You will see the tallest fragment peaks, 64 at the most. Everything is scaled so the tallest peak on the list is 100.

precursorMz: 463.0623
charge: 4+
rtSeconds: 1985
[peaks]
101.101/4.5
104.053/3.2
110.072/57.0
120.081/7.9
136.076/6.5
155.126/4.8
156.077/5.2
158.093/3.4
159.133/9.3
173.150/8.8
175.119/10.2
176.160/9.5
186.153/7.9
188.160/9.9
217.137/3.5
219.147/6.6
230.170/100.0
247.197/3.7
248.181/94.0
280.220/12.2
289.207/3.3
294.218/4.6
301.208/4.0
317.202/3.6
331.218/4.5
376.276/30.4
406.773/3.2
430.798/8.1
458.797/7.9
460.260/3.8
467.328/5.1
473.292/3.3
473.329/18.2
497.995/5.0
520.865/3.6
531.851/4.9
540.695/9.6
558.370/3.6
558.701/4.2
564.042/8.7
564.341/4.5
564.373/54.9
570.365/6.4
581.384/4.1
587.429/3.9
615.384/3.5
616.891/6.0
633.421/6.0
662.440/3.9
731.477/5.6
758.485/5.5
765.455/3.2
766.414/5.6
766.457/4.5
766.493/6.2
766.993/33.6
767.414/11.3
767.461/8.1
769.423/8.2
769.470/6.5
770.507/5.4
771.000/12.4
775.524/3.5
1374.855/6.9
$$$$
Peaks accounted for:
* 230.170 = intact tag
* 331.218 = b1
* 376.276 = y1
* 458.797 = b4^2
* 467.328 = y4^2
* 531.851 = y5^2
* 581.384 = y6^2
Peptide: (tmt)-TK(tmt)VEISK(tmt)K(tmt) (confidence 90%)
Formula: C73[13C]16H157N15[15N]4O21
Calculated monoisotopic mass: 1848.2220 Da
Mass error: -1.0 ppm
Explained intensity: 22%
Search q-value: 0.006
Protein's organism: Mus musculus
Precursor neutral mass: 1848.220 Da
Order taken from the database: I5-K7

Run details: Biological source: Mus musculus. Digestion was done with trypsin. Spectra were acquired by HCD fragmentation; the instrument was Q Exactive.